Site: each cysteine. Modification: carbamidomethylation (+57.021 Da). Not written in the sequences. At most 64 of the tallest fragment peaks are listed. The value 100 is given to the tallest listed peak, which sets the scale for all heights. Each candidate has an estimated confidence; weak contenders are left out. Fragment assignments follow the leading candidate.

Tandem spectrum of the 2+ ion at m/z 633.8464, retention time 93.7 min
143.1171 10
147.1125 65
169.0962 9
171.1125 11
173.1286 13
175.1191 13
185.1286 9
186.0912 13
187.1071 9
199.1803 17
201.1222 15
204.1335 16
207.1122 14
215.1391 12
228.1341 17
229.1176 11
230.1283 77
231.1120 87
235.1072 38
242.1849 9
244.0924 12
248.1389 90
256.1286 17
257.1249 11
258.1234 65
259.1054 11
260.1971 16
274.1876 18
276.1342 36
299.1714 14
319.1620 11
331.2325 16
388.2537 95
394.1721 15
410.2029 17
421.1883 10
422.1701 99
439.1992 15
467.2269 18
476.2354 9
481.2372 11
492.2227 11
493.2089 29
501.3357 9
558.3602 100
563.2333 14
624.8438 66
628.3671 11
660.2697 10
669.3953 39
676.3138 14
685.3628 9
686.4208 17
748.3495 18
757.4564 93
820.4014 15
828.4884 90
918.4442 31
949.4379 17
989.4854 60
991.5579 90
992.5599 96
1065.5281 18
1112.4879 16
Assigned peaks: 558.3602 (y6), 422.1701 (b3-NH3), 992.5599 (y10 iso1), 388.2537 (y4), 757.4564 (y8), 828.4884 (y9), 248.1389 (a2), 991.5579 (y10), 624.8438 (p-H2O++), 147.1125 (y1), 258.1234 (b2-H2O), 989.4854 (b10-H2O), 669.3953 (y7-NH3), 235.1072 (int(YA)), 276.1342 (b2), 918.4442 (b9-H2O), 493.2089 (b4-NH3), 748.3495 (b7-H2O), 686.4208 (y7), 228.1341 (int(GIG)), 260.1971 (y2), 331.2325 (y3), 439.1992 (b3), 299.1714 (int(QGI)), 207.1122 (int(YA-CO)), 259.1054 (b2-NH3), 492.2227 (b4-H2O), 171.1125 (int(GI)), 257.1249 (int(AQG)), 421.1883 (b3-H2O), 143.1171 (int(GI-CO)), 185.1286 (int(AL)), 501.3357 (y5), 242.1849 (y2-H2O)
Putative IDs:
  QFYAAQGIGALK 0.99
Modified residues: none | Chemical formula: C59H91N15O16 | Monoisotopic mass: 1265.6768 Da | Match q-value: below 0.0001 | Protein: Transcriptional regulator (Bd1706, Q6MMD0) | Taxon: Bdellovibrio bacteriovorus | Observed mass: 1265.678 Da

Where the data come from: The digest was prepared with trypsin. Fragmentation: HCD.